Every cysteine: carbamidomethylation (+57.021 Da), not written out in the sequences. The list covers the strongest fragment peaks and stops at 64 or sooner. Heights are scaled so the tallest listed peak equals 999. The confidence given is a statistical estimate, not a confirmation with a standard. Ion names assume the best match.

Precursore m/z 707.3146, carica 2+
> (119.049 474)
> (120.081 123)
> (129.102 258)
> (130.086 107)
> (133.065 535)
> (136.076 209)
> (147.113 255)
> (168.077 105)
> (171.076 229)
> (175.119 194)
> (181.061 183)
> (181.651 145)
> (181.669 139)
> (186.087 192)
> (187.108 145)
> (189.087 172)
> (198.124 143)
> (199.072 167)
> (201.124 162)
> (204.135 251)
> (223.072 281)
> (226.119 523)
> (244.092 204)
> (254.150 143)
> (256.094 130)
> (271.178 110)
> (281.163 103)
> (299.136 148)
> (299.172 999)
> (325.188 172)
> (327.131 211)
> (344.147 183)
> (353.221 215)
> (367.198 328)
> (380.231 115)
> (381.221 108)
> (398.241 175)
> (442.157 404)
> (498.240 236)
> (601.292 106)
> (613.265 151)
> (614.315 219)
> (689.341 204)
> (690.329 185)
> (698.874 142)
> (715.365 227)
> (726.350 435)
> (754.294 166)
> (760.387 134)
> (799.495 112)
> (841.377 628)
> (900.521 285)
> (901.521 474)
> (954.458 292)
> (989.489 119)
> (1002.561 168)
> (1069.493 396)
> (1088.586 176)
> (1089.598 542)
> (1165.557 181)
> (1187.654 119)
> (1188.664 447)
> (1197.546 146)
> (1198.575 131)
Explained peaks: y1 +K = 147.113, y2 +G = 204.135, y3 +Y = 367.198, y4 +M = 498.240, y5 +D = 613.265, y6 +L = 726.350, y7 +D = 841.377, y8 +L = 954.458, y9 +D = 1069.493, y11 +GA = 1197.546, y1-H2O = 129.102, y1-NH3 = 130.086, y2-NH3 = 187.108, b2-H2O = 199.072, b3-H2O = 256.094, b4-H2O = 327.131, b5-H2O = 442.157, a2 = 189.087, GAD internal = 244.092, DLD internal = 344.147, imm. Y = 136.076
Top candidate: ESGADLDLDMYGK
Chance of being right: 0.99
Elemental formula: C59H92N14O24S | Precursor error: +1.2 ppm | Intensity explained: 35% | Protein's organism: Mycobacterium tuberculosis | Neutral mass: 1412.615 Da

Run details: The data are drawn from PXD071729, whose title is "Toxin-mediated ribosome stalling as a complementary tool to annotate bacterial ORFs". The sample analysed here came from Mycobacterium tuberculosis H37Rv. enzyme=trypsin. Mass spectrometer: Orbitrap Eclipse.